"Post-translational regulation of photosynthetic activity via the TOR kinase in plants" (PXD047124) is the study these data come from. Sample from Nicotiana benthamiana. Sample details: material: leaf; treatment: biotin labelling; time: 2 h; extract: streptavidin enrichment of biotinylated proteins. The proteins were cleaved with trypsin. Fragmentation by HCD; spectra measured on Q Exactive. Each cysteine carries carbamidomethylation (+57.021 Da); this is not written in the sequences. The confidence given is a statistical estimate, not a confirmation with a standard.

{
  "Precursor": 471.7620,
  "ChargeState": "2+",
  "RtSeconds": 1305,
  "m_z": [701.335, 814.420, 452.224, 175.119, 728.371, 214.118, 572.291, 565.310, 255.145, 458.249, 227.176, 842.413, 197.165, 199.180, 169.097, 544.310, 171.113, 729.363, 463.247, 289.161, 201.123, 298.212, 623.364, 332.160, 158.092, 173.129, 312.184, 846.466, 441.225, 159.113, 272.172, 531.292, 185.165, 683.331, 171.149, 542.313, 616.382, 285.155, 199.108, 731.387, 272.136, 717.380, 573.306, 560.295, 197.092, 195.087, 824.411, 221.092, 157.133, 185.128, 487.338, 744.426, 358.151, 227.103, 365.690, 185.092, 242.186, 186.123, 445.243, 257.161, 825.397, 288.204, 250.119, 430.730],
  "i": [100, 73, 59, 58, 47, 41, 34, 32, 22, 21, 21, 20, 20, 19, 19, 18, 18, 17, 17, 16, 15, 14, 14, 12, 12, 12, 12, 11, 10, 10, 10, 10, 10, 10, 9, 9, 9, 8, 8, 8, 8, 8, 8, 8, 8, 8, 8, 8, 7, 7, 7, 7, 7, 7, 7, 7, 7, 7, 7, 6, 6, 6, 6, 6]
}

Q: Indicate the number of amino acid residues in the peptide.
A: It has 7 residues.

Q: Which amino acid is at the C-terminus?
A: Arginine (R).

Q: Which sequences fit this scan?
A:
* KIENPWR | 98%

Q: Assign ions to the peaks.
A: y1-NH3 158.09, y1 175.12, b2 242.19, y3-NH3 441.23, y3 458.25, precursor-NH3 2+ 463.25, y4 572.29, y5-H2O 683.33, y5 701.34, y6 814.42

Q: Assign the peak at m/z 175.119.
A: You are looking at y1 at m/z 175.119, which corresponds to the last residue (R), charge 1+.

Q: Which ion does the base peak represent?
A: m/z 701.335 is y5: the last 5 residues (ENPWR), charge 1+.

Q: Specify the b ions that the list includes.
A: b2.

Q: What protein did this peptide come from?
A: Sugar carrier protein C-like (LOC104237949, A0A1U7XVK1, Nicotiana sylvestris), residues 265 to 271; it is shared, with other genes numbering 1.